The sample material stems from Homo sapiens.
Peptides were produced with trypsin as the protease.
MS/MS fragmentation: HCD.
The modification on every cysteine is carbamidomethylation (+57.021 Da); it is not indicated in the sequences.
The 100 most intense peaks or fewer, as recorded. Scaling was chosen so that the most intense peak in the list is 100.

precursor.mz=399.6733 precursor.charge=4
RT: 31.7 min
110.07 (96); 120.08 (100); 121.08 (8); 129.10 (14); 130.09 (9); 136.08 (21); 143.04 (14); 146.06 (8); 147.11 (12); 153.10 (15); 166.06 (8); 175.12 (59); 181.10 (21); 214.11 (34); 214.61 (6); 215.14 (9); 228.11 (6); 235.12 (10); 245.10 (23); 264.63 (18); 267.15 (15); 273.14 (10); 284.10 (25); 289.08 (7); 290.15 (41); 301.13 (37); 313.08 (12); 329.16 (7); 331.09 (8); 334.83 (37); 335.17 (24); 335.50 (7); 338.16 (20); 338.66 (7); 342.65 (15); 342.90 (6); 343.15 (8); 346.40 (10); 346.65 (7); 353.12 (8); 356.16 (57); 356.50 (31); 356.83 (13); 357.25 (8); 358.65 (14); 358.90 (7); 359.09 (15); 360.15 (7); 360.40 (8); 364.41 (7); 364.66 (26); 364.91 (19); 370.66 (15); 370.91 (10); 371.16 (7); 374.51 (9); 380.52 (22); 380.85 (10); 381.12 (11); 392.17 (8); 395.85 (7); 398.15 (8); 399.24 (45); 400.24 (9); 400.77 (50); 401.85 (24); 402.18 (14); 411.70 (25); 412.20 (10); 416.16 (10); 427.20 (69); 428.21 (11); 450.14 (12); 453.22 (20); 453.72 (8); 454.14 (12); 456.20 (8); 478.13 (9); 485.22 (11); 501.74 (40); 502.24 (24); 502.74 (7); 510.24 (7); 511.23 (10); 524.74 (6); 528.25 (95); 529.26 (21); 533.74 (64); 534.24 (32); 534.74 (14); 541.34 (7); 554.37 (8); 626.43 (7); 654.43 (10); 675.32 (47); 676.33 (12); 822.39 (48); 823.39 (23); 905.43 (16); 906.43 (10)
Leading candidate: NDYHPM[+15.9949]FFTHDR 99%
Theoretical neutral mass: 1594.6623 Da; Error: +1.1 ppm; Bond coverage: 11 of 11; Taxon: Homo sapiens
Peak annotations: immonium H at 110.07, immonium F at 120.08, immonium F isotope at 121.08, immonium Y at 136.08, y1 at 175.12, y3²⁺ at 214.11, y3²⁺ isotope at 214.61, int HP at 235.12, int PM[+15.9949] at 245.10, y4²⁺ at 264.63, int YH-CO at 273.14, y2 at 290.15, int YH at 301.13, y5-H2O²⁺ at 329.16, y5²⁺ at 338.16, y5²⁺ isotope at 338.66, y8³⁺ at 356.16, y8³⁺ isotope at 356.50, y8³⁺ 2nd isotope at 356.83, y11⁴⁺ at 371.16, int PM[+15.9949]F at 392.17, y9³⁺ at 401.85, y9³⁺ isotope at 402.18, y6²⁺ at 411.70, y6²⁺ isotope at 412.20, int DYH at 416.16, y3 at 427.20, y3 isotope at 428.21, y7-CH4SO²⁺ at 453.22, y7-CH4SO²⁺ isotope at 453.72, y10³⁺ at 456.20, y7²⁺ at 485.22, y8-CH4SO²⁺ at 501.74, y8-CH4SO²⁺ isotope at 502.24, y8-CH4SO²⁺ 2nd isotope at 502.74, y4-H2O at 510.24, y8-H2O²⁺ at 524.74, y4 at 528.25, y4 isotope at 529.26, y8²⁺ at 533.74, y8²⁺ isotope at 534.24, y8²⁺ 2nd isotope at 534.74, y5 at 675.32, y5 isotope at 676.33, y6 at 822.39, y6 isotope at 823.39, y7-CH4SO at 905.43, y7-CH4SO isotope at 906.43